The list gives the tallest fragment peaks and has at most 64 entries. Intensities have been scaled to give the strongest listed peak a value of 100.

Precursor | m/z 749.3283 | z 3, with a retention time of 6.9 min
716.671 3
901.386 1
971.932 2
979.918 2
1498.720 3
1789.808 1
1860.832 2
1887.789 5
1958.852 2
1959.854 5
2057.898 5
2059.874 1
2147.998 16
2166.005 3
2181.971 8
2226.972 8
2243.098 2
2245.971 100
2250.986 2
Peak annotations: 716.67 = p-H3PO4+++; 979.92 = y15++; 1789.81 = y14-H3PO4; 1860.83 = y15-H3PO4; 1887.79 = y14; 1958.85 = y15; 2057.90 = y16; 2245.97 = p
Rank 1: STVAS[Phospho]C[Carbamidomethyl]M[Oxidation]HRQETVDC[Carbamidomethyl]LKK, probability 35%; STVASC[Carbamidomethyl]M[Oxidation]HRQET[Phospho]VDC[Carbamidomethyl]LKK, probability 15%
Localization is not certain.

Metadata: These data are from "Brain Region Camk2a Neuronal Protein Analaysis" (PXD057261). The sample was sourced from Mus musculus. Recorded for this sample: extract: BONCAT-labelled protein enrichment (DBCO beads). Peptides were generated by digestion with trypsin. Which instrument? timsTOF Pro.